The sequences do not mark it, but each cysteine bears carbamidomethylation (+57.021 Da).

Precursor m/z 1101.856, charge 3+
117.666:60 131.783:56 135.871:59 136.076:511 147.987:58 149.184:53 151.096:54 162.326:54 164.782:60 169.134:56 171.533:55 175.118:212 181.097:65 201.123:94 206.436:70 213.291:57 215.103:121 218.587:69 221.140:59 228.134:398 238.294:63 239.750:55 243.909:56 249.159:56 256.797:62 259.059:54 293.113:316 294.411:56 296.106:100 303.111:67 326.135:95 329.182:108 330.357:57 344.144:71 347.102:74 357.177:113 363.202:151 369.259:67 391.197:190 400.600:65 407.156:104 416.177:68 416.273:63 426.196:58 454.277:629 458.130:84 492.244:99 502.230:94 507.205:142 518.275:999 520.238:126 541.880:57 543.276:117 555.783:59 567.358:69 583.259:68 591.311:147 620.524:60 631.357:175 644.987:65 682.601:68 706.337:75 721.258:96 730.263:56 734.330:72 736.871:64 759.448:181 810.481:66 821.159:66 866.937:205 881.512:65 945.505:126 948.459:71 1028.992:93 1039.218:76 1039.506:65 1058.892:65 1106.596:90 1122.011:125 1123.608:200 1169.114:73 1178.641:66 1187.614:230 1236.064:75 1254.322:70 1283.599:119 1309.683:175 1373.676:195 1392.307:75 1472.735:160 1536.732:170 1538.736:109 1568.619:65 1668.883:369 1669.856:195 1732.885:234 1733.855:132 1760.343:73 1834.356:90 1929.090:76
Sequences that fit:
* GGLYEVDVTQGECYPVYWNQADKIPVM[Oxidation]R [0.99]
Monoisotopic mass: 3302.5376 Da; Explained intensity: 52%; Backbone bonds with an ion: 14 of 27; Source protein: Phospholipase DDHD1 (DDHD1, Q8NEL9); Residues: 261-288; Protein's organism: Homo sapiens; Measured neutral mass: 3302.546 Da
Explained peaks: 175.118 is y1, 518.275 is y4, 631.357 is y5, 759.448 is y6, 945.505 is y8, 1187.614 is y10, 1373.676 is y11, 1732.885 is y14, 866.937 is y14²⁺, 948.459 is y15²⁺, 1236.064 is y20²⁺, 1538.736 is y25²⁺, 228.134 is b3, 391.197 is b4, 520.238 is b5, 734.330 is b7, 454.277 is y4-CH4SO, 567.358 is y5-CH4SO, 810.481 is y7-CH4SO, 881.512 is y8-CH4SO, 1668.883 is y14-CH4SO, 502.230 is b5-H2O, 363.202 is a4, 492.244 is a5, 706.337 is a7, 326.135 is int(EVD-H2O), 329.182 is int(VTQ), 344.144 is int(EVD), 347.102 is int(GEC), 416.177 is int(TQGE), 507.205 is int(YEVD), 136.076 is imm Y

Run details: The analysed material came from Homo sapiens. Recorded for this sample: clinical group: histologically normal; time: adult; material: testis; extract: basic reversed-phase peptide fractionation; method: basic reversed-phase fractionation, LTQ Orbitrap Elite; fraction: 17. Digested with trypsin. Fragmented by HCD.